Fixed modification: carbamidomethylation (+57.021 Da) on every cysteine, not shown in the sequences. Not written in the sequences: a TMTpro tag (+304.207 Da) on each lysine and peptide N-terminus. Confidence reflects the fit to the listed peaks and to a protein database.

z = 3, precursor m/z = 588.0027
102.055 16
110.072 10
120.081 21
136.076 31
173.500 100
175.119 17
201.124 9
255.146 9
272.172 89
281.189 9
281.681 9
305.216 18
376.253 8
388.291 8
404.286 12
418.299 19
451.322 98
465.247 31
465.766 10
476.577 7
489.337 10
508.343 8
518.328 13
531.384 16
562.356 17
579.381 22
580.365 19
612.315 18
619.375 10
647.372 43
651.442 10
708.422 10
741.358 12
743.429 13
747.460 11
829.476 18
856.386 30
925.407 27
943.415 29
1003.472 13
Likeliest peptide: LISENSAYEK, 0.99
Chemical formula: C66[13C]14H130N14[15N]4O25 | Monoisotopic mass: 1760.9806 Da | Share of listed intensity explained: 30% | Backbone bonds with an ion: 6 of 9 | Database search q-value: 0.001 | Protein: Chromatin assembly factor 1 subunit A (Chaf1a, Q9QWF0) | Organism: Mus musculus
Fragment annotation: 102.055 -> imm. E; 136.076 -> imm. Y; 281.681 -> y2-H2O++; 305.216 -> whole tag; 418.299 -> b1; 451.322 -> y1; 531.384 -> b2; 562.356 -> y2-H2O; 580.365 -> y2; 743.429 -> y3; 747.460 -> b4
Likely also present: CFEDSLEQK, charge 3, m/z 588.64; its peaks: 579.381 -> y2; 612.315 -> b2; 708.422 -> y3; 741.358 -> b3; 856.386 -> b4; 943.415 -> b5

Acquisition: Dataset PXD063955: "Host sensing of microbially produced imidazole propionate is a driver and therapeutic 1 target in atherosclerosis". The sample originates from Mus musculus. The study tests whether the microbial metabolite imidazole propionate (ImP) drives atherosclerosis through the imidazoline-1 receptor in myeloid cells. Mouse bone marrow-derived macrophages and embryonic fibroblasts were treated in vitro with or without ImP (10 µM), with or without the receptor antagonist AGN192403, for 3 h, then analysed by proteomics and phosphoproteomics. enzyme=trypsin. Mass spectrometer: Orbitrap Fusion. Fragmentation method: HCD.